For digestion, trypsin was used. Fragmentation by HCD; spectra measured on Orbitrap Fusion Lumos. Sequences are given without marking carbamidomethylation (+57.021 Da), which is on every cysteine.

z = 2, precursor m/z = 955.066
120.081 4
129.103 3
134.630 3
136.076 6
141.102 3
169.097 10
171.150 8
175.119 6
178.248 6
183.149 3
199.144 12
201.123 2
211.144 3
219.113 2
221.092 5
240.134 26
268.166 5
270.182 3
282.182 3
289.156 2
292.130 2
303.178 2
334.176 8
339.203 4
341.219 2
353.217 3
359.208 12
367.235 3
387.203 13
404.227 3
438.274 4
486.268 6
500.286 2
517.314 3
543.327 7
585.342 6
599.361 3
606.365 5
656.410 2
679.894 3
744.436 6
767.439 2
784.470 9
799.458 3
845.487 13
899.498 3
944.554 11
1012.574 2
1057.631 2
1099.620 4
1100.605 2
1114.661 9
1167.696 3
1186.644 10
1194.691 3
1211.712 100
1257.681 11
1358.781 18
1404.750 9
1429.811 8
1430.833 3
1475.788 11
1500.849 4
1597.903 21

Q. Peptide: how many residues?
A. Peptide length = 20 residues.

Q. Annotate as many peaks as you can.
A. 175.119: y1 +R | 303.178: y3 +AG | 404.227: y4 +T | 517.314: y5 +I | 744.436: y8 +GGI | 845.487: y9 +T | 944.554: y10 +V | 1057.631: y11 +L | 1114.661: y12 +G | 1211.712: y13 +P | 606.365: y13(2+) | 1358.781: y14 +F | 679.894: y14(2+) | 1429.811: y15 +A | 1500.849: y16 +A | 1597.903: y17 +P | 799.458: y17(2+) | 199.144: b2 +VV | 387.203: y4-NH3 | 500.286: y5-NH3 | 1194.691: y13-NH3 | 171.150: a2 | 141.102: internal PA-CO | 169.097: internal PA | 183.149: internal LP-CO | 201.123: internal VT | 211.144: internal LP | 219.113: internal AF | 240.134: internal PAA | 268.166: internal PGL | 270.182: internal GLV | 282.182: internal LPA | 341.219: internal GGII | 353.217: internal LPAA | 367.235: internal PGLV | 120.081: imm(F)

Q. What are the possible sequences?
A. VVLPAAFPGLVTGGIITAGR
Certainty: 0.99
Another precursor seems to contribute: YGLVAFASSLDQIGPITR, 2+, precursor 954.52. Ions: 221.092: b2 | 334.176: b3 | 543.327: y5 | 656.410: y6 | 784.470: y7 | 899.498: y8 | 1012.574: y9 | 1099.620: y10 | 1186.644: y11 | 1257.681: y12 | 1404.750: y13 | 1475.788: y14